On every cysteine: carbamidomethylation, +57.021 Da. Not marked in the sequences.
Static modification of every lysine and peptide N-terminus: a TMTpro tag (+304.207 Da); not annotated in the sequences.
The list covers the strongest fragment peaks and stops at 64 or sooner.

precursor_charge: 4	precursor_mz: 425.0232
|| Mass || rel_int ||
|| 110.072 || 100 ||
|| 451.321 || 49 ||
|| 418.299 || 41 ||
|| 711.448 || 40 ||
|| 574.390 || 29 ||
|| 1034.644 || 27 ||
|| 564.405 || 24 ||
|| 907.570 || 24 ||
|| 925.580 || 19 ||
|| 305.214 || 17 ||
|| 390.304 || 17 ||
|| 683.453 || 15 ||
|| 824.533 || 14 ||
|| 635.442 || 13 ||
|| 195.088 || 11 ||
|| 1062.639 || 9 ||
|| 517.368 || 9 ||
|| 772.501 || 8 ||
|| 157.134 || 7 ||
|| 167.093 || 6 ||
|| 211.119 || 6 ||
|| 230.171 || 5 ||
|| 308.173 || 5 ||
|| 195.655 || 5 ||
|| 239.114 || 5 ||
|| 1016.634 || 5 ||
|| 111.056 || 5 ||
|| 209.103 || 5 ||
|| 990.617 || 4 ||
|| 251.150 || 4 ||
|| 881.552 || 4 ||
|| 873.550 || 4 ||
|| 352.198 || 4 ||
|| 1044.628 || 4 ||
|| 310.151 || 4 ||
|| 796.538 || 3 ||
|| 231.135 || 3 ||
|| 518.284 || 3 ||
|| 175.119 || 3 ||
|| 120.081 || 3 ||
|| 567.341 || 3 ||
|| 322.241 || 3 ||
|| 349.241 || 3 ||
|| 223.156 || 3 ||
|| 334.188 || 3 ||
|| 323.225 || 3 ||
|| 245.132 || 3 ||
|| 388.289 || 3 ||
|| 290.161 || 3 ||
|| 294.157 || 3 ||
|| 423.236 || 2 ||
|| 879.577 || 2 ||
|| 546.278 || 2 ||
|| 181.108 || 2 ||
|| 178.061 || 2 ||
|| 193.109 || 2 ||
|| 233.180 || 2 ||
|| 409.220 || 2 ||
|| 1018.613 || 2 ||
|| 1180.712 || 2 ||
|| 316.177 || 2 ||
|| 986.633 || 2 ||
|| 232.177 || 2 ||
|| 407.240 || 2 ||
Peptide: IVGHLTHALK
How sure: secure, 99%
Molecular formula: C66[13C]14H135N17[15N]4O18; Protein: Acetyl-CoA acetyltransferase, mitochondrial (ACAT1, P24752); Observed mass: 1696.064 Da
Peak labels: 110.072 [Imm-H] | 167.093 [internal-GH-CO] | 181.108 [internal-HA-CO] | 195.088 [internal-GH] | 209.103 [internal-HA] | 211.119 [internal-TH-CO] | 223.156 [internal-HL-CO] | 239.114 [internal-TH] | 251.150 [internal-HL] | 294.157 [internal-VGH] | 305.214 [cleaved tag] | 308.173 [internal-GHL] | 310.151 [internal-THA] | 334.188 [internal-HLT-H2O] | 352.198 [internal-HLT] | 390.304 [a(1)] | 407.240 [internal-VGHL] | 409.220 [internal-GHLT] | 418.299 [b(1)] | 423.236 [internal-LTHA] | 451.321 [y(1)] | 517.368 [b(2)] | 564.405 [y(2)] | 567.341 [b(8)++] | 574.390 [b(3)] | 635.442 [y(3)] | 683.453 [a(4)] | 711.448 [b(4)] | 772.501 [y(4)] | 796.538 [a(5)] | 824.533 [b(5)] | 873.550 [y(5)] | 907.570 [b(6)-H2O] | 925.580 [b(6)] | 986.633 [y(6)] | 1034.644 [a(7)] | 1044.628 [b(7)-H2O] | 1062.639 [b(7)] | 1180.712 [y(8)]

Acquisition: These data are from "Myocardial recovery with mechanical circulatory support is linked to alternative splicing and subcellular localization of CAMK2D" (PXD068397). Taxon: Homo sapiens. Proteins were digested with trypsin. Acquired on Q Exactive HF-X. Multiply charged fragments may be listed at their singly charged m/z, since the data were charge-deconvoluted.